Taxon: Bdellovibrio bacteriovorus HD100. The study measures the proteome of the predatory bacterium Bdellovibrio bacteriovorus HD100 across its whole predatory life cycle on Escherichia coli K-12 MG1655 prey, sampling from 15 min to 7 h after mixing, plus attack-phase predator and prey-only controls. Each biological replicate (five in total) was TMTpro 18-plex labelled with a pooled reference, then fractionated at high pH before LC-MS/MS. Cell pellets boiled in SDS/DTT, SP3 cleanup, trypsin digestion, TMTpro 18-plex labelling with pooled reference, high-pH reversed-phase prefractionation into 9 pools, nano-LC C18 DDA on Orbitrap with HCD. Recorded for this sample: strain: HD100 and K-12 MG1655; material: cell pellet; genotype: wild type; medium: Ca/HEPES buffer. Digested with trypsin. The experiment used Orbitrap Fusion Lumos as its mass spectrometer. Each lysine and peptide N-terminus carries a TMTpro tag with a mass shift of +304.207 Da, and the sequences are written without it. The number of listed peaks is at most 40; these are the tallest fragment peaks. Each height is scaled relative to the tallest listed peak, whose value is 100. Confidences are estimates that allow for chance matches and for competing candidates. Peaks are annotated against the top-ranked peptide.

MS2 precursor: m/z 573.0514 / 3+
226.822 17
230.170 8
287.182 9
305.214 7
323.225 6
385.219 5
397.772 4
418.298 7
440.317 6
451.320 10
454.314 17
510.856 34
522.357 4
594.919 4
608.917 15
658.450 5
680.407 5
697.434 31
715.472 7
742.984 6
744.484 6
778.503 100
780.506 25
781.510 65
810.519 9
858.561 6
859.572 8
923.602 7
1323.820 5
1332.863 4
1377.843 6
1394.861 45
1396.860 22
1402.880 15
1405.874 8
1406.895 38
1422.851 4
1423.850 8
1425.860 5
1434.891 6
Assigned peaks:
305.214,tag ion
385.219,y3-NH3
397.772,b2²⁺
454.314,b3²⁺
510.856,b4²⁺
608.917,b6²⁺
658.450,b7²⁺
680.407,y6-NH3
697.434,y6
715.472,b8²⁺
810.519,y7
923.602,y8
Proposed sequence: GKIIPVVNLR
Estimated probability: 99%
Could also be: none
Mods: only the fixed ones; Matched intensity: 24%; Observed mass: 1716.132 Da; Residues the ladder does not order: G1-K2, P5-V6, L9-R10